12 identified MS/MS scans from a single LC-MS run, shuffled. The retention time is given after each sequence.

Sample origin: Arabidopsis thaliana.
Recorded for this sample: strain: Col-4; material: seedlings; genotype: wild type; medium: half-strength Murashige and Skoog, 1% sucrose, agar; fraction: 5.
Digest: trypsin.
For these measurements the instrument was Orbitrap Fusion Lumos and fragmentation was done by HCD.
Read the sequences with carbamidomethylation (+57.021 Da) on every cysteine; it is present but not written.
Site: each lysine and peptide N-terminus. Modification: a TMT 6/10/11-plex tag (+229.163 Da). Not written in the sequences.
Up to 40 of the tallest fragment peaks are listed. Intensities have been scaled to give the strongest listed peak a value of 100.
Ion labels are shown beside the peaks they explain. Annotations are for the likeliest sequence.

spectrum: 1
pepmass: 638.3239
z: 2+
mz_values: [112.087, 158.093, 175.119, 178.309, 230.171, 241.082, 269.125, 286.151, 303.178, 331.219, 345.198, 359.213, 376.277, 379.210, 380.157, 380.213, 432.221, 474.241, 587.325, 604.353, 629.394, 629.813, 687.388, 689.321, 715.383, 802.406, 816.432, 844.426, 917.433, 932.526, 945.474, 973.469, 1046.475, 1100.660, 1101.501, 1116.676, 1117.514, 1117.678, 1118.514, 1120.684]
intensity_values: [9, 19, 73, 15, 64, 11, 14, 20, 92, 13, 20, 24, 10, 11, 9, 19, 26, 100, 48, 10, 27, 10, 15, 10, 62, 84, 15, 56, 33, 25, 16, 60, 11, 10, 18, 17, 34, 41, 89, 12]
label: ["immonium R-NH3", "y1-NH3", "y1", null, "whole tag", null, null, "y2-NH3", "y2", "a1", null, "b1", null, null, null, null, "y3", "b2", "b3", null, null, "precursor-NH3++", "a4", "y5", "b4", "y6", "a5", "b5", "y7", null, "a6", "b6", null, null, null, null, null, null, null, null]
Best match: EDLQEEQR
Confidence: 99%
Other candidates: none
RT: 17.3 min

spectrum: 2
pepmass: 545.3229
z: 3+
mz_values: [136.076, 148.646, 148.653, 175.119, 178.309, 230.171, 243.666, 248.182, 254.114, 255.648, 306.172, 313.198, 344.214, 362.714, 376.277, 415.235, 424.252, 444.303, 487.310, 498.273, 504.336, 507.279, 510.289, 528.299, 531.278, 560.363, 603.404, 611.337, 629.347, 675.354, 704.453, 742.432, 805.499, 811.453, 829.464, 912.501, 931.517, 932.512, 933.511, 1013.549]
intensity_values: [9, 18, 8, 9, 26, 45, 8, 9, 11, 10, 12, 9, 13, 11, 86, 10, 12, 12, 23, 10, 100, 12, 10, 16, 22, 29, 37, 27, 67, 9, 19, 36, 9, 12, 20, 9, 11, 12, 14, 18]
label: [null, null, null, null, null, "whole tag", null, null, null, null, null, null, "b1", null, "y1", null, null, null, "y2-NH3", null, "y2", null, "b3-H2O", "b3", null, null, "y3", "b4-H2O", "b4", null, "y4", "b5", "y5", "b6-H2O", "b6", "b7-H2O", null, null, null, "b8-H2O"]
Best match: NPSTISTTVQK
Confidence: 99%
Other candidates: none
RT: 42.4 min

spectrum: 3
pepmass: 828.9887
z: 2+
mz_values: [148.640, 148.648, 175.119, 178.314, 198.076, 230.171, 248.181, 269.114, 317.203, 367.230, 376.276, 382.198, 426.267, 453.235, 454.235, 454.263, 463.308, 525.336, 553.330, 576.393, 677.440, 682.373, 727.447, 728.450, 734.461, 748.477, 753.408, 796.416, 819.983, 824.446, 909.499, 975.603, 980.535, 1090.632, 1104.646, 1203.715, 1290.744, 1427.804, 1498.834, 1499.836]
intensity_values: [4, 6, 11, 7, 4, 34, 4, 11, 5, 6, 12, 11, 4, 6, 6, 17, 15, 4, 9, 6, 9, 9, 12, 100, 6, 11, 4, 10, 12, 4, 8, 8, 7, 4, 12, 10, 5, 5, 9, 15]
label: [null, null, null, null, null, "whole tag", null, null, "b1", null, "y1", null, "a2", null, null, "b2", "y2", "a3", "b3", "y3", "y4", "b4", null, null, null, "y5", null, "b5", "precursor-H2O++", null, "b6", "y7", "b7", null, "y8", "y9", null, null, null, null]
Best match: SHVENLATLSK
Confidence: 99%
Other candidates: none
RT: 47.6 min

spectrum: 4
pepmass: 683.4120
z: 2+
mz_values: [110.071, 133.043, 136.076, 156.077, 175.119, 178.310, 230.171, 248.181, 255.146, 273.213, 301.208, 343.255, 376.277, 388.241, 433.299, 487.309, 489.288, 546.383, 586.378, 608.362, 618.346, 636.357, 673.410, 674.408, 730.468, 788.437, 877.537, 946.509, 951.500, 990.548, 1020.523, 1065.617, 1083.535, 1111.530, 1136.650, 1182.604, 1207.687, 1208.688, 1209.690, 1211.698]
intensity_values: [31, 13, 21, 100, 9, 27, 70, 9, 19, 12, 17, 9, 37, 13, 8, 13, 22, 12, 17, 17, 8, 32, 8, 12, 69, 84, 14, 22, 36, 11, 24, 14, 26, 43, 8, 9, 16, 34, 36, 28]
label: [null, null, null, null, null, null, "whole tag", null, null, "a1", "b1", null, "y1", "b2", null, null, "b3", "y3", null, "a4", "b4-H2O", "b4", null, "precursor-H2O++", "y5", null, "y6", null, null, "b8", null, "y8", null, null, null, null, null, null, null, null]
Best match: ASTFPSGIK
Confidence: 99%
Other candidates: none
RT: 54.6 min

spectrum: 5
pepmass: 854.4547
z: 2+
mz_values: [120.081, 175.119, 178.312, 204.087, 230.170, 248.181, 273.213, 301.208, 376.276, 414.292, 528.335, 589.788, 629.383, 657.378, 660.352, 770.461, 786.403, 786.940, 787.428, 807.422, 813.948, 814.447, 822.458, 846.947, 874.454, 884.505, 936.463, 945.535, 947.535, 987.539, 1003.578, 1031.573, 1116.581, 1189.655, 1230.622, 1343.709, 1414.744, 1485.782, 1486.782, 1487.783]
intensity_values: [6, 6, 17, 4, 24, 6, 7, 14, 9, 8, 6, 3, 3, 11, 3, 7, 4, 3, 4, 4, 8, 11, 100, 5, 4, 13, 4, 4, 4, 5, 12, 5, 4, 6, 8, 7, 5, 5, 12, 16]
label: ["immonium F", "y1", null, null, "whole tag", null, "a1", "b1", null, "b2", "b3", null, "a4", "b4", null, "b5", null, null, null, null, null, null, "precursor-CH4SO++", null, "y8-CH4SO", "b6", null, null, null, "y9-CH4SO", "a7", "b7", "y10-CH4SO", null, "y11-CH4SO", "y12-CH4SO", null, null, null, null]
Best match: ALNELNFM[+15.9949]ALNGR
Confidence: 99%
Other candidates: none
RT: 84.5 min

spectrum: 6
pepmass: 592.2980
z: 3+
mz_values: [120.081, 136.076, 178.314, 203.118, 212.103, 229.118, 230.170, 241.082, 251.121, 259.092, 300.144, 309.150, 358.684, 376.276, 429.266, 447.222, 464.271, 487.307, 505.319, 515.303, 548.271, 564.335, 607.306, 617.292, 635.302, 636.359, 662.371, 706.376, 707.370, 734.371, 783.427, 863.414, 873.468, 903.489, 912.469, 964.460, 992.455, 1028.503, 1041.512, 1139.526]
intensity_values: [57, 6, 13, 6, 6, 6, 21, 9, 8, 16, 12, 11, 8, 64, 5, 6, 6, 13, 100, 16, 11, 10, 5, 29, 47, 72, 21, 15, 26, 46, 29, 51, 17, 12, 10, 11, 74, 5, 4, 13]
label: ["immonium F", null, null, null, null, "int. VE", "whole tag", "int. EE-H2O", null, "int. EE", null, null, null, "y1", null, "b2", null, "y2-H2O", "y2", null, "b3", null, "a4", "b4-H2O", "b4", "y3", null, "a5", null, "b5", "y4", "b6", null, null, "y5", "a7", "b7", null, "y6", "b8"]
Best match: GCTSVEEFMEK
Confidence: 99%
Other candidates: none
RT: 76.4 min

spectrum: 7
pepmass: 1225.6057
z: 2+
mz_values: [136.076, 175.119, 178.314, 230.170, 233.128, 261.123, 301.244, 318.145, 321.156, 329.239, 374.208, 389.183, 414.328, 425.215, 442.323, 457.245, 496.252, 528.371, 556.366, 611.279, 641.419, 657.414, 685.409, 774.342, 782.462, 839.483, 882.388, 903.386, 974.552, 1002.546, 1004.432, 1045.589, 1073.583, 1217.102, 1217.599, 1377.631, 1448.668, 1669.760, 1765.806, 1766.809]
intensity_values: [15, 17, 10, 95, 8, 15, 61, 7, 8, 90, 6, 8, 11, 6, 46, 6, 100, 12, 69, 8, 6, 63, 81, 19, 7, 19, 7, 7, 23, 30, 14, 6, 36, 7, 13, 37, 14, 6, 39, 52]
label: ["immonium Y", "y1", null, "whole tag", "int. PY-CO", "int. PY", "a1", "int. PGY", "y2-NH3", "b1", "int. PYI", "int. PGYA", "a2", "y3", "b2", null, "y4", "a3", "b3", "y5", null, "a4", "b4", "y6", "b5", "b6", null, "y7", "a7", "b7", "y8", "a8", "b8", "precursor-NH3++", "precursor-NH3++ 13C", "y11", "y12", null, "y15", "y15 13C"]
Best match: VLNEPGYAPYITEYDASYR
Confidence: 99%
Other candidates: none
RT: 90.0 min

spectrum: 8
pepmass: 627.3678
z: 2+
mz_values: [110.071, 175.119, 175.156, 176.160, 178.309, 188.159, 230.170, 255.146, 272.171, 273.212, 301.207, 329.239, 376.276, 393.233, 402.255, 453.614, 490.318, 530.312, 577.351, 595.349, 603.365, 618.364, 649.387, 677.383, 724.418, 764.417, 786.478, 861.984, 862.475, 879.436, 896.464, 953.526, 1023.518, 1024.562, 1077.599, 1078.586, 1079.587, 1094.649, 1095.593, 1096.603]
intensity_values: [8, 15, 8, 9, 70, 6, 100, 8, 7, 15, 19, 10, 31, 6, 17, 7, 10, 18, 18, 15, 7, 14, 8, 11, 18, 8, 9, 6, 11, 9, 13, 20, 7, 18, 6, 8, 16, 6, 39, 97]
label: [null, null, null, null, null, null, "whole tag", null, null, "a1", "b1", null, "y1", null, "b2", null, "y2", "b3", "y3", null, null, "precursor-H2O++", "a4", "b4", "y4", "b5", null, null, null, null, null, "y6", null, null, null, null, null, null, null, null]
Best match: ATQFSNK
Confidence: 99%
Other candidates: none
RT: 29.1 min

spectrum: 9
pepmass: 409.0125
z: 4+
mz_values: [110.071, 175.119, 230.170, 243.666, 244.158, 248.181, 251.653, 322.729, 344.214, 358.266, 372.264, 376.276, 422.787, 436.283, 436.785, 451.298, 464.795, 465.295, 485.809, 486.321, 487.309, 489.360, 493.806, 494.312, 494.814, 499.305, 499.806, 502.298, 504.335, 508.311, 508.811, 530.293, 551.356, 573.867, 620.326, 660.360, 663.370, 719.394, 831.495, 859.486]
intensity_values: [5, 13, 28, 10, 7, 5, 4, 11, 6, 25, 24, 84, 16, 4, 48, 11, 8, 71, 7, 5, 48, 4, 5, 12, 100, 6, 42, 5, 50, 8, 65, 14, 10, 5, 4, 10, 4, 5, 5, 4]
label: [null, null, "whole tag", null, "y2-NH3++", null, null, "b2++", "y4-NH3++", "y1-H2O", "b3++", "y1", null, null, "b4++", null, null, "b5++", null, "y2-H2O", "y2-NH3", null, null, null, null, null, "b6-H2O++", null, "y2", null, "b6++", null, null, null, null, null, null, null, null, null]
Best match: KGVEGSLQK
Confidence: 99%
Other candidates: none
RT: 35.3 min

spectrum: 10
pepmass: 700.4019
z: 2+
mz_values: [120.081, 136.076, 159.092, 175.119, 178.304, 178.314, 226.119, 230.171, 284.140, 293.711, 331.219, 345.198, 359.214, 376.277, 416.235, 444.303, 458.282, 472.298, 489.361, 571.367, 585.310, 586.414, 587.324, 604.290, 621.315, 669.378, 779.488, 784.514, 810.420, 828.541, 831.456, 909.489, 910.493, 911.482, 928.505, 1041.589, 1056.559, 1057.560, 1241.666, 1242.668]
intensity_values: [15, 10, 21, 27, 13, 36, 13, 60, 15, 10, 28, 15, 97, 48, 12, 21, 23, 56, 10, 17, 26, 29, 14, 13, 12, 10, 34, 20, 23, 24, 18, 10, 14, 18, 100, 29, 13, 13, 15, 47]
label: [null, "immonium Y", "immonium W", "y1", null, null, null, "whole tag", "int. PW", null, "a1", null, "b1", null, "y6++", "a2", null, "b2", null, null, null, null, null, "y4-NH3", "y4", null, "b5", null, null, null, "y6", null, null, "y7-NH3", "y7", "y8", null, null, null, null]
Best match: EIPPLPWYR
Confidence: 99%
Other candidates: none
RT: 92.1 min

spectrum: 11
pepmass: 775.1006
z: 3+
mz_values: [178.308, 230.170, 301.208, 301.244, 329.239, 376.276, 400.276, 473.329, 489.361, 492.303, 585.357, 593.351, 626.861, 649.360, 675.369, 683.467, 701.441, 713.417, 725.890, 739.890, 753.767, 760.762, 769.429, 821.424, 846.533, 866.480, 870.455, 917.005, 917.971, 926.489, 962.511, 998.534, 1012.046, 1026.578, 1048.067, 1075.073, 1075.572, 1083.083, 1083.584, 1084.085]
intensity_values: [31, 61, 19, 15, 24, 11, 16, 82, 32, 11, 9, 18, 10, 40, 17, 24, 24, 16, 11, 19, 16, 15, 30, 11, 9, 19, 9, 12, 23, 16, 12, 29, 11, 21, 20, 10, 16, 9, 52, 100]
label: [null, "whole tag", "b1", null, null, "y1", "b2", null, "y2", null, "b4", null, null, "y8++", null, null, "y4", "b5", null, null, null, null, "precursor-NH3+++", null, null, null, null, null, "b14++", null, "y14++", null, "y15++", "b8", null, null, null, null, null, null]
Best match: AVANQVVDNYYRPDLK
Confidence: 99%
Other candidates: none
RT: 72.5 min

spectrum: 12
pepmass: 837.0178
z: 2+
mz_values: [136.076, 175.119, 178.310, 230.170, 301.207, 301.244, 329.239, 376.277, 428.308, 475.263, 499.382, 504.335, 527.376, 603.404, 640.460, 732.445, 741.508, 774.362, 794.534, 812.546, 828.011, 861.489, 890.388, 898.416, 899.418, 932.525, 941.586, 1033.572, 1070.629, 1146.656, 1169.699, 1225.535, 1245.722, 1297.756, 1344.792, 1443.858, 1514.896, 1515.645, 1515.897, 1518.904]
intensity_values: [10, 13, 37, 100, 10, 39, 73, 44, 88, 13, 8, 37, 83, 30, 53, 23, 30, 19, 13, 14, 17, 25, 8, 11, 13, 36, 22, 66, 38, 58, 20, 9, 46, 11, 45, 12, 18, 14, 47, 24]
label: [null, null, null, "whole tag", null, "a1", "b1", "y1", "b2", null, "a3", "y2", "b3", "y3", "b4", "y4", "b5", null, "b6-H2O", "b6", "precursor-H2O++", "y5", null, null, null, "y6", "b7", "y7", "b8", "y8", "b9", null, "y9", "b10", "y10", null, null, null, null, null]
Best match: VVVLTAEEVQK
Confidence: 99%
Other candidates: none
RT: 71.9 min